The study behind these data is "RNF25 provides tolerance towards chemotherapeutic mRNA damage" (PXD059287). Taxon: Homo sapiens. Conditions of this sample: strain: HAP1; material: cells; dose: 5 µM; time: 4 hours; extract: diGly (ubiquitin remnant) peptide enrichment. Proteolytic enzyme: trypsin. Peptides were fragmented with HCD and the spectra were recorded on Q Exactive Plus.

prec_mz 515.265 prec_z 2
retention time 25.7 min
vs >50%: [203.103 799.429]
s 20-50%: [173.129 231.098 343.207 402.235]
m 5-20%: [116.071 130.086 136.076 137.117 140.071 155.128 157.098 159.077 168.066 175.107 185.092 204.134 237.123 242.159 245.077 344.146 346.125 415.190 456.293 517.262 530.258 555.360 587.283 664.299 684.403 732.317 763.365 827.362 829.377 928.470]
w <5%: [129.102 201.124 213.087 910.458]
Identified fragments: [(203.103, "a(2)+"), (799.429, "y(7)+"), (343.207, "y(3)+"), (231.098, "b(2)+"), (344.146, "DEV internal"), (456.293, "y(4)+"), (242.159, "y(2)+"), (245.077, "ED internal"), (928.470, "y(8)+"), (555.360, "y(5)+"), (684.403, "y(6)+"), (155.128, "y(1)+"), (346.125, "b(3)+"), (137.117, "y(1)-H2O+"), (910.458, "y(8)-H2O+"), (213.087, "b(2)-H2O+")]
Leading candidate: TEDEVLTSK(+8), probability 0.99
Matched intensity: 56%
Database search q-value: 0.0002
Neutral mass: 1028.515 Da